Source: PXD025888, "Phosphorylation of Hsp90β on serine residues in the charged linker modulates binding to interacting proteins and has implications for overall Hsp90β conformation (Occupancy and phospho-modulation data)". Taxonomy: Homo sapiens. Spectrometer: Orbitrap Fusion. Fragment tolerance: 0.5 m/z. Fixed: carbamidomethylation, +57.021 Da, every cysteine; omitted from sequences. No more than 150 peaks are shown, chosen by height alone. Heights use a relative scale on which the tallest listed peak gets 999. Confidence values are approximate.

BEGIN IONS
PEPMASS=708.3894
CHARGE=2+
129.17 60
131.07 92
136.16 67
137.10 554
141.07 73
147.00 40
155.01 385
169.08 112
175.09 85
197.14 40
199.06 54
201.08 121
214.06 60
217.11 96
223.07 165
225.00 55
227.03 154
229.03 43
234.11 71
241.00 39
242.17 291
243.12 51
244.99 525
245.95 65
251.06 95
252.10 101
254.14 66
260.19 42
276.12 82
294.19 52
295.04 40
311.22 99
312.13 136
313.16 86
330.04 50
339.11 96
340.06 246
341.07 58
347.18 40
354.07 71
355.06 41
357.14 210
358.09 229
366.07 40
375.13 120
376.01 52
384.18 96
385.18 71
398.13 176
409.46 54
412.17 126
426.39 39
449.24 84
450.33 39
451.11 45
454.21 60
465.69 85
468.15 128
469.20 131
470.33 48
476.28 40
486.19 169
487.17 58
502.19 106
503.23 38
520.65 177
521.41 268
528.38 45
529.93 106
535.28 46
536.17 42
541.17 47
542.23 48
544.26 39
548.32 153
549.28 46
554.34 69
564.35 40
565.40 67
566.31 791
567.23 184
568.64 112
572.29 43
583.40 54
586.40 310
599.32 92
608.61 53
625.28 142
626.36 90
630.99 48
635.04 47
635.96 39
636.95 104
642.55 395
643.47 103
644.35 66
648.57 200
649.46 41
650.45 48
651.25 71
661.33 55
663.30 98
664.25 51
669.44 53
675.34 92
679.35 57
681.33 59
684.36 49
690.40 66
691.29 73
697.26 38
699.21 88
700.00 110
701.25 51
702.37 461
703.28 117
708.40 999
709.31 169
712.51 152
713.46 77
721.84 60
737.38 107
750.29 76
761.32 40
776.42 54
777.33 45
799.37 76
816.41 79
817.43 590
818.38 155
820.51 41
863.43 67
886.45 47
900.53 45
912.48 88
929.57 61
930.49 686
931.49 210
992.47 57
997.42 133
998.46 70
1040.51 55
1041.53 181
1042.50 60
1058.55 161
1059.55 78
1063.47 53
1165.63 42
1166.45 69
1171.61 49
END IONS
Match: EDLQLDK(+8.01)PASGVK(+8.01) 99%
Mods: a heavy SILAC label on K7 and a heavy SILAC label on K13
Elemental formula: C48[13C]12H102N12[15N]4O22
Monoisotopic mass: 1414.7639 Da
Share of listed intensity explained: 44%
Cleavages seen: 11 of 12
Protein match: General transcription factor II-I (GTF2I, P78347)
Protein positions: 444-456
Identified fragments: 566.31 = y6, 930.49 = y9, 817.43 = y8, 137.10 = y1-H2O, 244.99 = b2, 702.37 = y7, 155.01 = y1, 586.40 = y11 2+, 340.06 = b3-H2O, 358.09 = b3, 931.49 = y9 iso1, 567.23 = y6 iso1, 1041.53 = y10-NH3, 398.13 = y4, 486.19 = b4, 1058.55 = y10, 818.38 = y8 iso1, 227.03 = b2-H2O, 469.20 = y5, 468.15 = b4-H2O, 703.28 = y7 iso1, 529.93 = y10 2+, 311.22 = y3, 217.11 = a2, 599.32 = b5, 912.48 = y9-H2O, 1059.55 = y10 iso1, 799.37 = y8-H2O, 254.14 = y2, 1042.50 = y10-NH3 iso1, 487.17 = b4 iso1, 1040.51 = y10-H2O, 294.19 = y3-NH3, 330.04 = a3, 684.36 = y7-H2O, 1171.61 = y11, 470.33 = y5 iso1, 697.26 = b6-NH3